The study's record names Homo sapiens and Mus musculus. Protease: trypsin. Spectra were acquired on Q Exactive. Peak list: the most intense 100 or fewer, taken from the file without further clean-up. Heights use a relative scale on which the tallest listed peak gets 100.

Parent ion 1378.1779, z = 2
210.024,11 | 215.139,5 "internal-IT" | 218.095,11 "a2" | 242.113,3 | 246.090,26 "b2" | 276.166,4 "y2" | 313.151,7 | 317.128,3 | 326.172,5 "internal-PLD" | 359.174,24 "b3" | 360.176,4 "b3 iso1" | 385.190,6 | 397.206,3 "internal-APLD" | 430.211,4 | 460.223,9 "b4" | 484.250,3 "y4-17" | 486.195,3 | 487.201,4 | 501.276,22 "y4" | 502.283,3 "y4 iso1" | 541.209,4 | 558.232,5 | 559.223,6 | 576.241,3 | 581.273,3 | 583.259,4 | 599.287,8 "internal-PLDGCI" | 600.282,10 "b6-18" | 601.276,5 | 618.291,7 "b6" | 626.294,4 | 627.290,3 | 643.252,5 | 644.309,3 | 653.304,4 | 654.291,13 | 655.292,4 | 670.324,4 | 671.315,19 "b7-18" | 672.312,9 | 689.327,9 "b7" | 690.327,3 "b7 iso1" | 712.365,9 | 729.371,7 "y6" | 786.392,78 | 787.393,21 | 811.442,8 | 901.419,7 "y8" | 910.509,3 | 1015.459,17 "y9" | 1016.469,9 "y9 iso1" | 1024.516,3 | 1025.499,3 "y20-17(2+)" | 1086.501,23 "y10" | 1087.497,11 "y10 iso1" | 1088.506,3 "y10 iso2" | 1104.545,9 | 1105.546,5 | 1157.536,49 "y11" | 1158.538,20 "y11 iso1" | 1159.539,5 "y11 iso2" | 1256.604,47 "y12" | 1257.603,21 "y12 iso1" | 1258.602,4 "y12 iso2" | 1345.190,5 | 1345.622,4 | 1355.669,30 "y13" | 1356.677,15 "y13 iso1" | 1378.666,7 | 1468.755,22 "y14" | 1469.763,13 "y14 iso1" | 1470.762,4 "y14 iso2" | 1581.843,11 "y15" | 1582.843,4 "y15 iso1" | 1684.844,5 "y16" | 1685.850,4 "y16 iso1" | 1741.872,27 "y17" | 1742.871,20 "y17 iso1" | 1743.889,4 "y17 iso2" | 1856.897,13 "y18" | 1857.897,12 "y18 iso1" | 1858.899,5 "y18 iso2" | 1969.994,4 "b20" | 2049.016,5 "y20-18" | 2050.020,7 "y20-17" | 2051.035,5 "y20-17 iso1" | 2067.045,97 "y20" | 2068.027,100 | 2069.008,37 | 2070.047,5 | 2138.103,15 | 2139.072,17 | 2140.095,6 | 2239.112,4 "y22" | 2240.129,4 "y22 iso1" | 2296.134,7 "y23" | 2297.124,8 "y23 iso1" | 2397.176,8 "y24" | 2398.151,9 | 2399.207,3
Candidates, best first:
1. NMITGTAPLDGCILVVAANDGPMPQTR - 0.99
PTMs: none; Molecular formula: C116H195N33O38S3; Calculated monoisotopic mass: 2754.3503 Da; Precursor error: -3.3 ppm; Explained intensity: 61%; Cleavages seen: 21 of 26; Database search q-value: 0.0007; Residues whose order the peaks leave open: N1-M2, P8-L9, P22-M23, P24-Q25, T26-R27